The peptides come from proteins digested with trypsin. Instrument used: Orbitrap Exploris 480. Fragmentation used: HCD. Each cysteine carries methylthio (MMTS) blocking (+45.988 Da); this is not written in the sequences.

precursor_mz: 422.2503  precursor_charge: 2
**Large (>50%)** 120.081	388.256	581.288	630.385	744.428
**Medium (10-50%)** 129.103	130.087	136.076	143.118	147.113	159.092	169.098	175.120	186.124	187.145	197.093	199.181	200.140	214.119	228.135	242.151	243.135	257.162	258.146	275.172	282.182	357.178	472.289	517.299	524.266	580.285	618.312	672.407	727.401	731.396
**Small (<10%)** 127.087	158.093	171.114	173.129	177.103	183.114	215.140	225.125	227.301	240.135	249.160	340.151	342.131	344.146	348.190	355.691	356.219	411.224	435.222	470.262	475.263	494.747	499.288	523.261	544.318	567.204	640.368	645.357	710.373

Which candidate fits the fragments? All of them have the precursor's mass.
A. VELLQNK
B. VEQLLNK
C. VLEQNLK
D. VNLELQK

Option: D; peptide: VNLELQK.

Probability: 99%
Identified fragments:
mz,ion
129.10,y1-H2O
130.09,y1-NH3
147.11,y1
186.12,a2
197.09,b2-NH3
214.12,b2
257.16,y2-H2O
258.15,y2-NH3
275.17,y2
356.22,int. LEL
357.18,int. NLE
388.26,y3
470.26,int. NLEL
499.29,y4-H2O
517.30,y4
630.39,y5
727.40,y6-NH3
744.43,y6